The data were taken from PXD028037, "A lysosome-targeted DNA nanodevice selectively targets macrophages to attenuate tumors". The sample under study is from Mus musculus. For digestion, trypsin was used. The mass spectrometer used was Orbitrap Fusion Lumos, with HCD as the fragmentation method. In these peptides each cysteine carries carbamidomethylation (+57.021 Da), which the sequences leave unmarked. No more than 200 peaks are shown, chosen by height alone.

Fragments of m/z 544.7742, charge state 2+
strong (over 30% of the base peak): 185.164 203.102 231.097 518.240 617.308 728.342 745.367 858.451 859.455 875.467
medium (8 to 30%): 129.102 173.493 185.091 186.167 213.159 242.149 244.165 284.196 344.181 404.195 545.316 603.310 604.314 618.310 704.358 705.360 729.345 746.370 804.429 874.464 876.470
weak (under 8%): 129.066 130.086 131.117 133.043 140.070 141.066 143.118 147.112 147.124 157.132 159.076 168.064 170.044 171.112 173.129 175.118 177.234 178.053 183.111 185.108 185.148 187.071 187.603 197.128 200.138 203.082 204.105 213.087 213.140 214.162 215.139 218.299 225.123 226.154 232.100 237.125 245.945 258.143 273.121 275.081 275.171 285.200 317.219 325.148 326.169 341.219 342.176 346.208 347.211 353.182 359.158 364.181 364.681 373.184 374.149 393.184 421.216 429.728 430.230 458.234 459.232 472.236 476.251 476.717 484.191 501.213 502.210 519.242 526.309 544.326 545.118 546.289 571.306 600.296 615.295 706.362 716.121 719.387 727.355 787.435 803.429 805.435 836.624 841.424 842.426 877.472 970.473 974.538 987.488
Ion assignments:
- 129.102: y(1)-H2O
- 130.086: y(1)-NH3
- 133.043: C(cam) immonium
- 147.112: y(1)
- 203.102: a(2)
- 204.105: a(2) 13C
- 213.087: b(2)-H2O
- 226.154: y(2)-H2O
- 231.097: b(2)
- 232.100: b(2) 13C
- 242.149: int(IQ)
- 244.165: y(2)
- 275.081: int(NC)
- 326.169: b(3)-H2O
- 341.219: int(IQV)
- 342.176: int(QVN)
- 344.181: b(3)
- 373.184: y(6)^2+
- 374.149: int(VNC)
- 404.195: y(3)
- 421.216: y(7)-NH3^2+
- 429.728: y(7)^2+
- 430.230: y(7)^2+ 13C
- 472.236: b(4)
- 501.213: y(4)-NH3
- 502.210: int(QVNC)
- 518.240: y(4)
- 519.242: y(4) 13C
- 571.306: b(5)
- 617.308: y(5)
- 618.310: y(5) 13C
- 728.342: y(6)-NH3
- 729.345: y(6)-NH3 13C
- 745.367: y(6)
- 746.370: y(6) 13C
- 841.424: y(7)-NH3
- 842.426: y(7)-NH3 13C
- 858.451: y(7)
- 859.455: y(7) 13C
- 970.473: y(8)-NH3
- 987.488: y(8)
Proposed sequence: TEIQVNCPK
Estimated confidence: firm, 99%
Runners-up: none close
Elemental formula: C45H77N13O16S
Share of listed intensity explained: 61%
Cleavages seen: 8 of 8
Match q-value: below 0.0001
From protein: Synaptophysin-like protein 1 (Sypl1, O09117)
Protein positions: 58-66
Residues the ladder does not order: none
Likely co-fragmented peptide: IVAVTGAEAQK, charge 2, m/z 543.81; its peaks: b(2) 213.159, y(2) 275.171, b(3) 284.196, y(3) 346.208, y(5) 546.289, y(6) 603.310, y(7) 704.358, y(8) 803.429, y(9) 874.464